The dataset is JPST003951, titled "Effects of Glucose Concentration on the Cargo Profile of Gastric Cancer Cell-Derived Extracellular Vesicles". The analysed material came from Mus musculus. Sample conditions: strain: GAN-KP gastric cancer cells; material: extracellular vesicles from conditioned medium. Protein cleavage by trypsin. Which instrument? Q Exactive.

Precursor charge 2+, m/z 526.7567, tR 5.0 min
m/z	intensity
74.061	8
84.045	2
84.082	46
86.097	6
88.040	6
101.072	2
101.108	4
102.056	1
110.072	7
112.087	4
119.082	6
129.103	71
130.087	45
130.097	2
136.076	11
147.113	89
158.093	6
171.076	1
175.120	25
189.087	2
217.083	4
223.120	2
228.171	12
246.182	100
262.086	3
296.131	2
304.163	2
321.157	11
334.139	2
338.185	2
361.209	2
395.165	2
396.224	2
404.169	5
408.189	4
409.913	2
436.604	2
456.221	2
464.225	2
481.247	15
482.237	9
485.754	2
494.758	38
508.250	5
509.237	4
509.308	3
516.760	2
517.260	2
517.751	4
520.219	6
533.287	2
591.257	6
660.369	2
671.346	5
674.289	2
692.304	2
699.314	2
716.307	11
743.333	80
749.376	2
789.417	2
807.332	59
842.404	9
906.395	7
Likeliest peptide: M[Oxidation]RSEATDVK - high, 99%
Precursor error: +1.9 ppm; Intensity explained: 79%; Cleavages seen: 6 of 8; Species: Mus musculus; Residues the ladder does not order: M1-R2, S3-E4
Peak labels:
imm. T 74.061
imm. E-H2O 84.045
imm. K-NH3 84.082
imm. D 88.040
imm. K 101.108
imm. E 102.056
imm. R-NH3 112.087
y1-H2O 129.103
y1-NH3 130.087
y1 147.113
int. SE-CO 189.087
int. SE 217.083
y4-NH3 2+ 223.120
y2-H2O 228.171
y2 246.182
b5 2+ 296.131
y3 361.209
b7-H2O 2+ 395.165
b7 2+ 404.169
b4-CH4SO 456.221
prec-CH4SO 2+ 494.758
prec-H2O 2+ 517.751
b4 520.219
y5 533.287
b5 591.257
b6-H2O 674.289
b6 692.304
b7-CH4SO 743.333
y7 749.376
b7 807.332
b8-CH4SO 842.404
b8 906.395